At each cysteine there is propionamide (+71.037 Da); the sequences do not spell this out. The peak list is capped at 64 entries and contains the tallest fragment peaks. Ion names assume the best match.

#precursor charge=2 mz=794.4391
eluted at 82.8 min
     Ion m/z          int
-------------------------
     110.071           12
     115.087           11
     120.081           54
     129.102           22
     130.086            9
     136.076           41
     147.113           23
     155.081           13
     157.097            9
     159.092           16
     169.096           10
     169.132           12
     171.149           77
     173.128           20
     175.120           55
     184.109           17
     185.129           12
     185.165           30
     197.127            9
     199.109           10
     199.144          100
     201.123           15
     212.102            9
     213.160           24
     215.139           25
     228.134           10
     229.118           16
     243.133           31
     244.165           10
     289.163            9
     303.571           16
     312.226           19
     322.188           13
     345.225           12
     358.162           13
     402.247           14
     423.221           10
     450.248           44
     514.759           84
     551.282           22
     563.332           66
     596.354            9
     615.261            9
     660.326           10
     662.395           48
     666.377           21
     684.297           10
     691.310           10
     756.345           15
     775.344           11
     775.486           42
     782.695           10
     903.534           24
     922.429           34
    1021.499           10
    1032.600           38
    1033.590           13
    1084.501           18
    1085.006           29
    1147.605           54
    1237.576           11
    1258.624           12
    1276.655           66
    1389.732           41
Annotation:
* 120.081 = immonium F
* 171.149 = a2+
* 175.120 = y1+
* 185.165 = VI-CO internal
* 199.144 = b2+
* 213.160 = VI internal
* 215.139 = IE-CO internal
* 243.133 = IE internal
* 312.226 = b3+
* 322.188 = y2+
* 358.162 = IED internal
* 450.248 = y4+
* 563.332 = y5+
* 662.395 = y6+
* 775.486 = y7+
* 903.534 = y8+
* 1032.600 = y9+
* 1147.605 = y10+
* 1258.624 = y11-H2O+
* 1276.655 = y11+
* 1389.732 = y12+
First choice: VVIEDEQLVLGAFR 99%
Chemical formula: C72H118N18O22; Error: -2.0 ppm; Matched intensity: 56%; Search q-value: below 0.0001; Source protein: Twinfilin actin binding protein 2 (TWF2, A0AAA9RYK0); Position in protein: 70-83; Protein's organism: Bos taurus; Measured neutral mass: 1586.864 Da; Residues the ladder does not order: G11-A12

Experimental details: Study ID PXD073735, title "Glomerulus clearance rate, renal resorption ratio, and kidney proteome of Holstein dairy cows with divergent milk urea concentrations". Organism: Bos taurus. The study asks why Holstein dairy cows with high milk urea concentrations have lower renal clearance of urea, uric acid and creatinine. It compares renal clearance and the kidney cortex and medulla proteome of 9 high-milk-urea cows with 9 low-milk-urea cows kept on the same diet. Sample conditions: strain: German Holstein; material: kidney cortex and medulla; medium: total mixed ration, 15% crude protein. Proteins were subjected to digestion with trypsin. Data were collected on Q Exactive HF.